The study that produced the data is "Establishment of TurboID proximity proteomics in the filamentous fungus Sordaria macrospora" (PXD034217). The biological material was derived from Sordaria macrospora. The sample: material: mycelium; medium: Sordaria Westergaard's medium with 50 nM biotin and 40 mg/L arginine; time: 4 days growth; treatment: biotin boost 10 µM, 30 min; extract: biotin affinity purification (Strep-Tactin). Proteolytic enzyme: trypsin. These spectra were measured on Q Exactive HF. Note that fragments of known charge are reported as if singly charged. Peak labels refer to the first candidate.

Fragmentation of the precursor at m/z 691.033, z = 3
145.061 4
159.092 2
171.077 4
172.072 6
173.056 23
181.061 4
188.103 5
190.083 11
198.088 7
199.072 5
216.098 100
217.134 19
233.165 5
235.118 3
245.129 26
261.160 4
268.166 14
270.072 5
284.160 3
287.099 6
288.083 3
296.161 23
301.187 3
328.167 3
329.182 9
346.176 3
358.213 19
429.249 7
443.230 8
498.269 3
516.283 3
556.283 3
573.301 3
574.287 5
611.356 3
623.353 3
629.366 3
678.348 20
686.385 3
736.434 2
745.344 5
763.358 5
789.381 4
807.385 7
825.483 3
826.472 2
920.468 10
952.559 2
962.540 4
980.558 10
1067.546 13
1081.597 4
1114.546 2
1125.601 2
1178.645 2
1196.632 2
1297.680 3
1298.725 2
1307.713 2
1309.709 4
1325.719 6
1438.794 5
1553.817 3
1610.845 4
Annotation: 172.072: y2-H2O+ | 173.056: y2-NH3+ | 188.103: a2+ | 190.083: y2+ | 198.088: b2-H2O+ | 199.072: b2-NH3+ | 216.098: b2+ | 287.099: y3-H2O+ | 288.083: y3-NH3+ | 301.187: a3+ | 328.167: int. PTF-H2O | 329.182: b3+ | 346.176: int. PTF | 358.213: int. IPF | 429.249: int. PFLA | 516.283: int. PFLAS | 556.283: b5-NH3+ | 573.301: b5+ | 574.287: int. PTFID | 629.366: int. PFLASL | 686.385: b6+ | 745.344: y7-H2O+ | 763.358: y7+ | 1114.546: y10+
Sequence: TNIPFLASLLTHPTFIDGN
Probability: 90%
Elemental formula: C96H147N23O28; Monoisotopic mass: 2070.0786 Da; Explained intensity: 49%; Order not fixed by the main ion series: T1-N2, P4-F5, A7-L9, L10-H12, P13-D17, G18-N19